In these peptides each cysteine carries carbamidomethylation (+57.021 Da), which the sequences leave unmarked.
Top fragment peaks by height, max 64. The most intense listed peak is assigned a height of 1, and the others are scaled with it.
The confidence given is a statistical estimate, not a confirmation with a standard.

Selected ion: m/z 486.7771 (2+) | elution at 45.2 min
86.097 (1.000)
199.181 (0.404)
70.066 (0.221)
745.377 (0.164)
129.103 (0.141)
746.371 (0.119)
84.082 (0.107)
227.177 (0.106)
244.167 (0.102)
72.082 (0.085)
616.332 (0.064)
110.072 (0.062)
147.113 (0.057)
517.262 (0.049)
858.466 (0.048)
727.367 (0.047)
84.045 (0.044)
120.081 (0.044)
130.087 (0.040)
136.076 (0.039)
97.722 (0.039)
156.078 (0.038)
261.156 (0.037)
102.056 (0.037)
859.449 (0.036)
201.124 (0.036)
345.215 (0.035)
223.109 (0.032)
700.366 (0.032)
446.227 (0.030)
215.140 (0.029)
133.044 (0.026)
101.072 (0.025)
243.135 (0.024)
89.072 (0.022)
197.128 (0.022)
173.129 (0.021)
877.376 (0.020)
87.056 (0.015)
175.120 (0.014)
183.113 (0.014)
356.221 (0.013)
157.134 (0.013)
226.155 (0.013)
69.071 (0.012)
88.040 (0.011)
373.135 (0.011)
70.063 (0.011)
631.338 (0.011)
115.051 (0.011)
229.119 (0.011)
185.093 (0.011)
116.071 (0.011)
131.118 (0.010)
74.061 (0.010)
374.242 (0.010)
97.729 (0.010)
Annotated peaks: 147.113 -> y1, 261.156 -> y2, 374.242 -> y3, 631.338 -> y5, 746.371 -> y6, 859.449 -> y7, 227.177 -> b2, 129.103 -> y1-H2O, 130.087 -> y1-NH3, 199.181 -> a2, 201.124 -> LD-CO internal, 215.140 -> EI-CO internal, 229.119 -> LD internal, 243.135 -> EI internal, 373.135 -> DQE internal, 84.045 -> immonium E-H2O, 84.082 -> immonium K-NH3, 86.097 -> immonium L/I, 87.056 -> immonium N, 88.040 -> immonium D, 101.072 -> immonium Q, 102.056 -> immonium E
Top candidate: LLDQEINK
Confidence: 0.90
Calculated monoisotopic mass: 971.5288 Da
Precursor error: +11.2 ppm
Cleavages seen: 6 of 7
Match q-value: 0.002
Protein match: K Homology domain-containing protein (NEMVEDRAFT_v1g141408, A7T170)
Taxon: Nematostella vectensis
Measured neutral mass: 971.540 Da
Order not fixed by the main ion series: Q4-E5
Another precursor seems to contribute: IIEVGDTPK, 2+, precursor 486.27. Ions: 244.167 -> y2, 345.215 -> y3, 356.221 -> b3, 517.262 -> y5, 616.332 -> y6, 745.377 -> y7, 858.466 -> y8

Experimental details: Sample origin: Nematostella vectensis. Sample conditions: material: whole polyps (3 females pooled); strain: North Carolina population; treatment: control (20 °C, normal conditions). Peptides were produced with trypsin as the protease. Mass spectrometer: Q Exactive. Fragmentation method: HCD.